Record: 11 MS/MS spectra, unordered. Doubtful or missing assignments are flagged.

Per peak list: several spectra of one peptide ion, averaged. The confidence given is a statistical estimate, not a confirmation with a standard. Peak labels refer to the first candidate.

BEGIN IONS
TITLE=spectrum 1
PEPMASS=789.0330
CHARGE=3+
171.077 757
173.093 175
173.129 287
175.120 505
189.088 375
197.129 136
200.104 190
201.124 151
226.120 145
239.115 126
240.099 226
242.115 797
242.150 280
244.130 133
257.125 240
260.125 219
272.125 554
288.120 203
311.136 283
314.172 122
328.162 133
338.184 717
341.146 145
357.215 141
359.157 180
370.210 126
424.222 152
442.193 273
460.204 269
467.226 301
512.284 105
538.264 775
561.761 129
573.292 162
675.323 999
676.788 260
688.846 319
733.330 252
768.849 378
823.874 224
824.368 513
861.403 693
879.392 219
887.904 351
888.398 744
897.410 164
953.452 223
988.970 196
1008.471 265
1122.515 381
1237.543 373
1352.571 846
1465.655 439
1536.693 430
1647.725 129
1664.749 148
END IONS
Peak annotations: {"b2-H2O": 171.08, "y1": 175.12, "b2": 189.09, "int QA": 200.10, "b3-H2O": 242.12, "int LQ": 242.15, "int QQ": 257.13, "b3": 260.13, "int AEA": 272.13, "int SAE": 288.12, "int EAL": 314.17, "int QQA": 328.16, "y2": 338.18, "int SAEA": 359.16, "int LQQ": 370.21, "b5-H2O": 442.19, "b5": 460.20, "y3": 467.23, "y4": 538.26, "y8²⁺": 561.76, "b6": 573.29, "y5": 675.32, "y10²⁺": 676.79, "y11²⁺": 733.33, "y12²⁺": 768.85, "y13-H2O²⁺": 823.87, "y13-NH3²⁺": 824.37, "y6": 861.40, "y14-H2O²⁺": 887.90, "y14-NH3²⁺": 888.40, "y15²⁺": 953.45, "y16²⁺": 988.97, "y7": 1008.47, "y8": 1122.52, "y9": 1237.54, "y10": 1352.57, "y11": 1465.66, "y12": 1536.69, "y13-NH3": 1647.73, "y13": 1664.75}
Best match: TSAEALQQAIDDNFWHAEYR (confident)
Matched intensity: 84%
Bonds covered: 18 of 19

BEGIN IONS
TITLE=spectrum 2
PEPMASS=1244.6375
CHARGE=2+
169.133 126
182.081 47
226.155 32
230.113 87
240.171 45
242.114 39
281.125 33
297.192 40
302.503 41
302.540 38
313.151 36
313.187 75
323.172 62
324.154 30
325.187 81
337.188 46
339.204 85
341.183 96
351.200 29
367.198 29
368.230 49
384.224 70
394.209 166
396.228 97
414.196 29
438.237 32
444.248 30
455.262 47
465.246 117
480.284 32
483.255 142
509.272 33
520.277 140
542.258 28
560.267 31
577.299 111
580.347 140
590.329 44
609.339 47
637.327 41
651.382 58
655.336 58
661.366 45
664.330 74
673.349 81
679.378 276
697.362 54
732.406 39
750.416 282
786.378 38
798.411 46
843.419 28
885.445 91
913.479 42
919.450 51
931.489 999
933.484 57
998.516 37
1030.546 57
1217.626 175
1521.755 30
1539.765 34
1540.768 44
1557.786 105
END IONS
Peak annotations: {"y1": 182.08, "b2": 230.11, "int SGP": 242.11, "b3-H2O": 313.15, "y3": 324.15, "int GPVA": 325.19, "int PVAA": 339.20, "int SGPV": 341.18, "b4-H2O": 414.20, "int TTQL": 444.25, "int QLNV": 455.26, "int PGISGP": 509.27, "y5": 520.28, "b5-H2O": 542.26, "b5": 560.27, "y6": 577.30, "b6-H2O": 655.34, "y7": 664.33, "b6": 673.35, "b8-H2O": 843.42, "y10-H2O": 913.48, "y10": 931.49, "b15-H2O": 1539.77, "b15-NH3": 1540.77, "b15": 1557.79}
Best match: TQTTQLSTGGQQLNVPGISGPVAAY (probable)
Matched intensity: 45%
Bonds covered: 9 of 24

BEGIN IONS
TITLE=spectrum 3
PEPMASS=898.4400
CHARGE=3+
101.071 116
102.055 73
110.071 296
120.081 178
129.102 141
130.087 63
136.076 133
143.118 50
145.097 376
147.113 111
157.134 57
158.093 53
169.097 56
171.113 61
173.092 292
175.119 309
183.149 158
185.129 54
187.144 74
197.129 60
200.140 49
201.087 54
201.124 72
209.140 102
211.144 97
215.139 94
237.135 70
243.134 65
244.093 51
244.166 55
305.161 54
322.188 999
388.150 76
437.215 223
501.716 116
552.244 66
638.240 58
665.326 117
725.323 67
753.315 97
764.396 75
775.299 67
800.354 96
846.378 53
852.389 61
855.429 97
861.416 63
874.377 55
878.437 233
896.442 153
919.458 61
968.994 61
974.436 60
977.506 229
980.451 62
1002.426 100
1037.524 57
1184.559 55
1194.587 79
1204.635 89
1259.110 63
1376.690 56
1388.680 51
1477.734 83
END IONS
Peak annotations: {"Q immonium": 101.07, "E immonium": 102.06, "F immonium": 120.08, "Y immonium": 136.08, "a2": 145.10, "y1-NH3": 158.09, "b2": 173.09, "y1": 175.12, "int PI-CO": 183.15, "int IT-CO": 187.14, "int IT-H2O": 197.13, "int AE": 201.09, "int PI": 211.14, "int IT": 215.14, "int EGG": 244.09, "y2-NH3": 305.16, "y2": 322.19, "int TGDN": 388.15, "y3": 437.22, "y4": 552.24, "y5": 665.33, "y6": 764.40, "y7-NH3": 861.42, "y7": 878.44, "y8": 977.51, "y10": 1204.64, "y12": 1376.69, "y13": 1477.73}
Best match: TAEGGAEYVQPITGDNIVNVLDDFR (confident)
Matched intensity: 61%
Bonds covered: 12 of 24

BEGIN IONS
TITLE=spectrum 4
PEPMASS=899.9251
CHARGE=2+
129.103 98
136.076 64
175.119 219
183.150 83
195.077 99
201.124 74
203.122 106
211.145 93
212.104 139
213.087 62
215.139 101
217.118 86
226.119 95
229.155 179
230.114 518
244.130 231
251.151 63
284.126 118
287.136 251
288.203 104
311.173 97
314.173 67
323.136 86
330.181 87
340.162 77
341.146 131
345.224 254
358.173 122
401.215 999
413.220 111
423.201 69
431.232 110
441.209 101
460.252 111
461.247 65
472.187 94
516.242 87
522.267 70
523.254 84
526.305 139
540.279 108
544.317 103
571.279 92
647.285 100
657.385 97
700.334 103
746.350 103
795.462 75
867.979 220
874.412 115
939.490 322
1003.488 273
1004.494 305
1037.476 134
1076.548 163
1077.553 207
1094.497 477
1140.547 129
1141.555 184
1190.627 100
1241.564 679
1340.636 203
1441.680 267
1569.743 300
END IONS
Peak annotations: {"Y immonium": 136.08, "y1": 175.12, "int TV": 201.12, "b2-H2O": 212.10, "b2-NH3": 213.09, "b2": 230.11, "b3": 287.14, "a4": 330.18, "b4-H2O": 340.16, "b4-NH3": 341.15, "b4": 358.17, "y3": 401.22, "b5-H2O": 441.21, "y4": 516.24, "b6-H2O": 540.28, "y5": 647.29, "y6": 746.35, "y7": 874.41, "y8": 1037.48, "y9": 1094.50, "y10": 1241.56, "y11": 1340.64, "y12": 1441.68, "y14": 1569.74}
Best match: TQGATVFGYQVMDPER (confident)
Matched intensity: 51%
Bonds covered: 13 of 15

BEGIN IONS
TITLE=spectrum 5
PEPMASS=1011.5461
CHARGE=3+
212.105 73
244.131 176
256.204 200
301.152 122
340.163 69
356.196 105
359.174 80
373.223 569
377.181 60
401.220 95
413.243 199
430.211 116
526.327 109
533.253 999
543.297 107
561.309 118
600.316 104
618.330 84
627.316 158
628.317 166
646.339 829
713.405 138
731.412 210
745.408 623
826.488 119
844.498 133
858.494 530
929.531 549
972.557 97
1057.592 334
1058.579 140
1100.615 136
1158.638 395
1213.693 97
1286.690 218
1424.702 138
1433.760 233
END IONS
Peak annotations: {"b3": 244.13, "int TQA": 301.15, "y3-NH3": 356.20, "int FQT-H2O": 359.17, "y3": 373.22, "int FQT": 377.18, "b5-H2O": 430.21, "y4": 533.25, "b6-H2O": 543.30, "b6": 561.31, "b7-H2O": 600.32, "b7": 618.33, "y5": 646.34, "b8-H2O": 713.41, "b8": 731.41, "y6": 745.41, "b9-H2O": 826.49, "b9": 844.50, "y7": 858.49, "y8": 929.53, "b10": 972.56, "y9": 1057.59, "y9 13C": 1058.58, "b11": 1100.62, "y10": 1158.64, "b12": 1213.69, "y11": 1286.69, "y12": 1433.76}
Best match: TAAFGLGLLQQIDASLFQTQALVLC[Carbamidomethyl]PTR (confident)
Matched intensity: 86%
Bonds covered: 18 of 27

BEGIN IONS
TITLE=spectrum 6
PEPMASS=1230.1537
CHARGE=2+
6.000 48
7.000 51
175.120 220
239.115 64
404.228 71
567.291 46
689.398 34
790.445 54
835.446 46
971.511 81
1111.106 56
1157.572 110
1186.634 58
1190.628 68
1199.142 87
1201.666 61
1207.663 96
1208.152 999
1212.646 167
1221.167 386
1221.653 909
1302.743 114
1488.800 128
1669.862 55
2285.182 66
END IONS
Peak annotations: {"y1": 175.12, "b2": 239.12, "y4": 404.23, "b6": 567.29, "y7": 689.40, "y8": 790.45, "b16²⁺": 835.45, "b9": 971.51, "y22²⁺": 1111.11, "b11": 1157.57, "parent-H2O²⁺": 1221.17, "parent-NH3²⁺": 1221.65, "y13": 1302.74, "y15": 1488.80, "b16": 1669.86, "b23": 2285.18}
Best match: THGSALFTRGETQALVTATLGTAR (probable)
Matched intensity: 60%
Bonds covered: 8 of 23

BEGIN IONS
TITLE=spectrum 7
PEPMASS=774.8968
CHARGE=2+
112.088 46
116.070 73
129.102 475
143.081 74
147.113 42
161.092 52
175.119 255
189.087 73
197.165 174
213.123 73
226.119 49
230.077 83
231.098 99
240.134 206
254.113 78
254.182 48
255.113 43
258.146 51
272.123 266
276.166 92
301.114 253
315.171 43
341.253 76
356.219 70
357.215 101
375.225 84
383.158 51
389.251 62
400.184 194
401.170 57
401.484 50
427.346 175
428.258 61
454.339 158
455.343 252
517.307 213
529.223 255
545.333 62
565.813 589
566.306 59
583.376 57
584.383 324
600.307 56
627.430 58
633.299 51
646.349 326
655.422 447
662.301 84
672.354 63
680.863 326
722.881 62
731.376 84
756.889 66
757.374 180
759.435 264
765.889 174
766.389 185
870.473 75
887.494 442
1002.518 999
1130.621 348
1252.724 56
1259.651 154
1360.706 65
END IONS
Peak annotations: {"R-NH3 immonium": 112.09, "a2": 161.09, "y1": 175.12, "b2": 189.09, "int TE": 231.10, "int EK-H2O": 240.13, "int EK": 258.15, "b3-H2O": 272.12, "y2": 276.17, "y3": 389.25, "b4-H2O": 401.17, "y4": 517.31, "y9²⁺": 565.81, "y9²⁺ 13C": 566.31, "y5": 646.35, "b6": 662.30, "y11-NH3²⁺": 672.35, "y11²⁺": 680.86, "y12-NH3²⁺": 722.88, "y12²⁺": 731.38, "y6": 759.44, "parent-H2O²⁺": 765.89, "parent-NH3²⁺": 766.39, "y7-NH3": 870.47, "y7": 887.49, "y8": 1002.52, "y9": 1130.62, "y10": 1259.65, "y11": 1360.71}
Best match: STTEKDQLEQITR (confident)
Matched intensity: 57%
Bonds covered: 12 of 12

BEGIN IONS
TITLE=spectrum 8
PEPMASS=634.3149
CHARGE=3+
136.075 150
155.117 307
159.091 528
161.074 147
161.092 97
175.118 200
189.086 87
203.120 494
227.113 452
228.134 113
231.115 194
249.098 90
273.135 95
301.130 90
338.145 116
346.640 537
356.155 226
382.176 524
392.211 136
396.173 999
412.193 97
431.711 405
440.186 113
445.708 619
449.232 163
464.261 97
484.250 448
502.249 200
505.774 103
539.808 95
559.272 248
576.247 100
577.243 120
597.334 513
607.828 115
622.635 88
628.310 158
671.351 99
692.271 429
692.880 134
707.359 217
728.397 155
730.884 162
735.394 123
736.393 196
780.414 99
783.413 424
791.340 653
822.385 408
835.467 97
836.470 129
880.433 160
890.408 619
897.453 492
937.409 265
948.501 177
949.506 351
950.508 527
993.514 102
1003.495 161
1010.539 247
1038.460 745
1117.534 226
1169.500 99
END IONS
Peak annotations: {"W immonium": 159.09, "a2": 161.09, "b2": 189.09, "y2": 227.11, "y3-H2O": 338.15, "b6²⁺": 346.64, "y3": 356.16, "y6²⁺": 392.21, "b7²⁺": 396.17, "a4": 412.19, "b4": 440.19, "b8²⁺": 445.71, "y4": 484.25, "b9²⁺": 502.25, "b5": 577.24, "y5": 597.33, "parent-H2O³⁺": 628.31, "b6": 692.27, "y6": 783.41, "b7": 791.34, "y7-H2O": 880.43, "b8": 890.41, "y8-H2O": 993.51, "b9": 1003.50}
Best match: TSNHHDVVLN[Deamidated]WLKEHA (confident)
Matched intensity: 48%
Bonds covered: 12 of 15

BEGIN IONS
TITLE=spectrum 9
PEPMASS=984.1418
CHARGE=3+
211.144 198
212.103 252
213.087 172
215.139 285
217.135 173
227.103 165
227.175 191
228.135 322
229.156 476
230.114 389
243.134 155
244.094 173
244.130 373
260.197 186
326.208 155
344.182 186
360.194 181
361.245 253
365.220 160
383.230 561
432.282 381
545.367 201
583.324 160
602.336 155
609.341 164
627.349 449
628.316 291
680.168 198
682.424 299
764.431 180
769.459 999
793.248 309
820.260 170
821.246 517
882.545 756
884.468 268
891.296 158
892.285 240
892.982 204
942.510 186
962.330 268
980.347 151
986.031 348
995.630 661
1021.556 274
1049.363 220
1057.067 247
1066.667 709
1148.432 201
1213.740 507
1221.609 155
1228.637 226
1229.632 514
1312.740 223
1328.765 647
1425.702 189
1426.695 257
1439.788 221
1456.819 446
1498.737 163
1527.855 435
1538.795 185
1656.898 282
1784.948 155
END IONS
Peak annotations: {"int TL": 215.14, "int LI": 227.18, "int VQ": 228.14, "int QD": 244.09, "y2": 260.20, "y3": 361.25, "y4": 432.28, "y5": 545.37, "y6": 682.42, "y14²⁺": 764.43, "y7": 769.46, "y8": 882.55, "y16-NH3²⁺": 884.47, "y16²⁺": 892.98, "y17²⁺": 942.51, "y9": 995.63, "y10": 1066.67, "y11": 1213.74, "y12": 1328.77, "y13-NH3": 1439.79, "y13": 1456.82, "y14": 1527.86, "y15": 1656.90, "y16": 1784.95}
Best match: TGC[Carbamidomethyl]AM[Oxidation]LC[Carbamidomethyl]AAN[Deamidated]VQEAQDFALISHIATLK (confident)
Matched intensity: 47%
Bonds covered: 16 of 26

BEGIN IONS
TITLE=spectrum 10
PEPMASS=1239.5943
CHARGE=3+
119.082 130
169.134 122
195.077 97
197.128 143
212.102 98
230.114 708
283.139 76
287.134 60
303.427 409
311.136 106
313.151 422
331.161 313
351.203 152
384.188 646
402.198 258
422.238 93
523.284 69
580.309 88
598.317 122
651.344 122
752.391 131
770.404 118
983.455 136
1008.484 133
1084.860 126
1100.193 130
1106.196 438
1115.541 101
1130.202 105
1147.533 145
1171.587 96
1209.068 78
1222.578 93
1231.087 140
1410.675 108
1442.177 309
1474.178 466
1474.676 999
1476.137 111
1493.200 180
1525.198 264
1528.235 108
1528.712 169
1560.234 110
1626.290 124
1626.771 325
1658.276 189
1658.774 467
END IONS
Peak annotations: {"int PV-CO": 169.13, "int PV": 197.13, "b2-H2O": 212.10, "b2": 230.11, "b3-H2O": 313.15, "b3": 331.16, "b4-H2O": 384.19, "b4": 402.20, "b6-H2O": 580.31, "b6": 598.32, "b7-H2O": 651.34, "b8-H2O": 752.39, "b8": 770.40, "y18²⁺": 1008.48, "y20-CH4SO²⁺": 1115.54, "y20²⁺": 1147.53, "y26-CH4SO²⁺": 1442.18, "y26²⁺": 1474.18, "y26²⁺ 13C": 1474.68, "y28-CH4SO²⁺": 1528.24, "y28-CH4SO²⁺ 13C": 1528.71, "y28²⁺": 1560.23, "y30-CH4SO²⁺": 1626.29, "y30-CH4SO²⁺ 13C": 1626.77, "y30²⁺": 1658.28, "y30²⁺ 13C": 1658.77}
Best match: TQTAPVATPQELADYDAIIFGTPTRFGNM[Oxidation]SGQM[Oxidation]R (possible)

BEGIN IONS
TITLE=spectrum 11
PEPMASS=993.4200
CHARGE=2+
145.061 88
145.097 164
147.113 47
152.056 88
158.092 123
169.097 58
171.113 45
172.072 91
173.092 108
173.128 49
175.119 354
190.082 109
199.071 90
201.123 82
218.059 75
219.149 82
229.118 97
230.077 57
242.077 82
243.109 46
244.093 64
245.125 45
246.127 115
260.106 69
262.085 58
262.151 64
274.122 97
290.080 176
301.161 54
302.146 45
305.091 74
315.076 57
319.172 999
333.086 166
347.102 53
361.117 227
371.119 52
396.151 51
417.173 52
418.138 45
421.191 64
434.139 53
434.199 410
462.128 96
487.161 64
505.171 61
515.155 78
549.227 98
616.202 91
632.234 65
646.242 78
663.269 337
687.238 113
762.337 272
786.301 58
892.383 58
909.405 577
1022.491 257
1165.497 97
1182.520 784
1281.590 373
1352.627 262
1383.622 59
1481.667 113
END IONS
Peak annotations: {"int GS": 145.06, "a2": 145.10, "y1-NH3": 158.09, "int AV": 171.11, "b2": 173.09, "y1": 175.12, "int GC[Carbamidomethyl]": 218.06, "int ND": 230.08, "int AN[Deamidated]G": 244.09, "y2-NH3": 245.13, "int C[Carbamidomethyl]I-CO": 246.13, "int VC[Carbamidomethyl]": 260.11, "int C[Carbamidomethyl]E-CO": 262.09, "y2": 262.15, "int C[Carbamidomethyl]I": 274.12, "int C[Carbamidomethyl]E": 290.08, "y3-H2O": 301.16, "y3-NH3": 302.15, "y3": 319.17, "int N[Deamidated]GC[Carbamidomethyl]": 333.09, "int GC[Carbamidomethyl]E": 347.10, "int C[Carbamidomethyl]EA": 361.12, "y4-NH3": 417.17, "int GC[Carbamidomethyl]EA": 418.14, "int C[Carbamidomethyl]IF": 421.19, "y4": 434.20, "int N[Deamidated]GC[Carbamidomethyl]E": 462.13, "b5-H2O": 487.16, "b5": 505.17, "y5": 549.23, "b6-H2O": 616.20, "y6-NH3": 646.24, "y6": 663.27, "b7-H2O": 687.24, "y7": 762.34, "b8-H2O": 786.30, "y8-NH3": 892.38, "y8": 909.41, "y9": 1022.49, "y10-NH3": 1165.50, "y10": 1182.52, "y11": 1281.59, "y12": 1352.63, "y13": 1481.67}
Best match: TAN[Deamidated]GC[Carbamidomethyl]EAVC[Carbamidomethyl]IFVNDDGSR (confident)
Matched intensity: 84%
Bonds covered: 14 of 17

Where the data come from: Species: Escherichia coli. The fragmentation method was HCD.